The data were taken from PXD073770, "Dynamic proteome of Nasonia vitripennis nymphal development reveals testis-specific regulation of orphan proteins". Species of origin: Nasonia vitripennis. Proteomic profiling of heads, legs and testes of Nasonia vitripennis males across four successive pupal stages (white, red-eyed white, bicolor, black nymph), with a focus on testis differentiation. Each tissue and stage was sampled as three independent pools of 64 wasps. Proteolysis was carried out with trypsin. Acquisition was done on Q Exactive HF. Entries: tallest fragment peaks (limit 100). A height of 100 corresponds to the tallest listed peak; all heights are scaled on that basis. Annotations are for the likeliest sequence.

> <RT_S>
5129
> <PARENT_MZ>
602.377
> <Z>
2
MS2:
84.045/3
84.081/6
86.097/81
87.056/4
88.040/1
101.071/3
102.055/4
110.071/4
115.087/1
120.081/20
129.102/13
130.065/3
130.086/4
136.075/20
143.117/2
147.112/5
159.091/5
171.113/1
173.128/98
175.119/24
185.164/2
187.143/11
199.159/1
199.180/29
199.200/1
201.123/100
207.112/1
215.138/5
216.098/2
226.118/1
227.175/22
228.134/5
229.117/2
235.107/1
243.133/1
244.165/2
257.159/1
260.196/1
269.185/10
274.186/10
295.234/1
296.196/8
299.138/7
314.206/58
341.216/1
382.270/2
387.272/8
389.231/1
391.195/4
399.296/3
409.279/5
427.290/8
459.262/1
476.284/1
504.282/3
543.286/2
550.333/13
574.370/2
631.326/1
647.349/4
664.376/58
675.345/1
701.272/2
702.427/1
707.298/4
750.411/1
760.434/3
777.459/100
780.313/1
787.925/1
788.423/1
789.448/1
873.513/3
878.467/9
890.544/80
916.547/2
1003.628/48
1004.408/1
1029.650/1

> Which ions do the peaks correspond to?
ion	m/z
imm L/I	86.10
imm N	87.06
imm Y	136.08
a2	173.13
y1	175.12
int. LL-CO	199.18
b2	201.12
int. LL	227.18
int. LN	228.13
y2-NH3	257.16
y2	274.19
b3-H2O	296.20
b3	314.21
int. LLN	341.22
y3	387.27
y6^2	389.23
int. LNY	391.20
a4	399.30
b4-H2O	409.28
b4	427.29
int. LLNY	504.28
y4	550.33
y5-NH3	647.35
y5	664.38
y6-NH3	760.43
y6	777.46
y7-NH3	873.51
y7	890.54
y8	1003.63

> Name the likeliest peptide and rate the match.
SLLLLNYLVR [near certain]

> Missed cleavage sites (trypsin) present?
No missed sites.

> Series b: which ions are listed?
b2, b3 and b4.